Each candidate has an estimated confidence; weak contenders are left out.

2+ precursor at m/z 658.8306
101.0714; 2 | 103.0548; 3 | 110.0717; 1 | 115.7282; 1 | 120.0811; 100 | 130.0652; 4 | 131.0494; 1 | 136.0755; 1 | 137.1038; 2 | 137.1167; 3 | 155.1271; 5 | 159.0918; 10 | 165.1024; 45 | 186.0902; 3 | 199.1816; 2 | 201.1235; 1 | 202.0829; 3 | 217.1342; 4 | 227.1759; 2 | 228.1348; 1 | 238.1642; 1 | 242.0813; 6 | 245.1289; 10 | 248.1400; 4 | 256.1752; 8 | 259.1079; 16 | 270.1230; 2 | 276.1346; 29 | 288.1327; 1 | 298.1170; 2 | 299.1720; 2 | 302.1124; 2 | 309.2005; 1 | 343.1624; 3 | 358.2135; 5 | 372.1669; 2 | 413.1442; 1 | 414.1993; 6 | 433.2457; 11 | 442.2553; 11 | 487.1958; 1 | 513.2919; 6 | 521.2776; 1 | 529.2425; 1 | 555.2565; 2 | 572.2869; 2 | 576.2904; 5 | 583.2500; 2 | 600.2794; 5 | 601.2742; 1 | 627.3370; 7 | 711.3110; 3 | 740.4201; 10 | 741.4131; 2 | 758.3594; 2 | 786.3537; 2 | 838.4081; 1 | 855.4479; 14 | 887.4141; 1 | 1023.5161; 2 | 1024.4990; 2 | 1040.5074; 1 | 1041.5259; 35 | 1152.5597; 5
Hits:
  FQWDLNAWTK(+8) - confident
PTMs: a heavy SILAC label on K10
Protein match: Transcription intermediary factor 1-beta (TRIM28, Q13263)
Fragment matches: 101.0714 imm. Q, 120.0811 imm. F, 137.1167 y1-H2O+, 155.1271 y1+, 159.0918 imm. W, 228.1348 int. LN, 238.1642 y2-H2O+, 248.1400 a2+, 256.1752 y2+, 259.1079 b2-NH3+, 270.1230 int. WT-H2O, 276.1346 b2+, 288.1327 int. WT, 299.1720 int. LNA, 302.1124 int. WD, 343.1624 int. DLN, 372.1669 int. NAW, 414.1993 int. DLNA, 442.2553 y3+, 513.2919 y4+, 529.2425 int. WDLN, 576.2904 y9-H2O++, 627.3370 y5+, 740.4201 y6+, 786.3537 b6-H2O+, 855.4479 y7+, 1023.5161 y8-H2O+, 1024.4990 y8-NH3+, 1041.5259 y8+, 1152.5597 y9-NH3+

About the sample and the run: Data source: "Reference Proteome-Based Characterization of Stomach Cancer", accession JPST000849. Biological source: Homo sapiens. Sample conditions: strain: SNU-1; material: cells; health: stomach cancer; fraction: fraction 7. Proteins were subjected to digestion with trypsin. The spectra come from Q Exactive, and fragmentation was by HCD.